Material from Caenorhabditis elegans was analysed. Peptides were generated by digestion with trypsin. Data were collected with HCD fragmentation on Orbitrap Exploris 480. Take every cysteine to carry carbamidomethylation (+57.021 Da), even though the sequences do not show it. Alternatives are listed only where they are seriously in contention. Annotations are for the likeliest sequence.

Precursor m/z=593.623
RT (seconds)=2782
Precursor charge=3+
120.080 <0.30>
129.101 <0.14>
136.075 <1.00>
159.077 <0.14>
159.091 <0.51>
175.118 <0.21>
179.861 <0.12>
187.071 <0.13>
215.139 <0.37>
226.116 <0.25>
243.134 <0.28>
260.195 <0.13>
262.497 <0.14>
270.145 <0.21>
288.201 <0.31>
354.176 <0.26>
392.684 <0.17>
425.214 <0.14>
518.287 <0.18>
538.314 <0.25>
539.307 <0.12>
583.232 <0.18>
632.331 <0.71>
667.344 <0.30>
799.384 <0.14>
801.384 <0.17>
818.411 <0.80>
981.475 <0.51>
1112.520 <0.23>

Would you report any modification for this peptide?
No modifications to list.

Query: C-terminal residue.
R (arginine).

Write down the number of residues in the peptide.
The peptide has 14 residues.

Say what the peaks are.
175.118 [y1+], 288.201 [y2+], 518.287 [y4+], 632.331 [y5+], 818.411 [y6+], 981.475 [y7+], 1112.520 [y8+], 243.134 [b2+], 667.344 [b6+], 801.384 [y6-NH3+], 215.139 [a2+], 226.116 [internal PQ], 354.176 [internal PQQ], 425.214 [internal APQQ], 136.075 [Y immonium], 159.091 [W immonium]

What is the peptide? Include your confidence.
LEAPQQMYWNTELR
Match confidence: 99%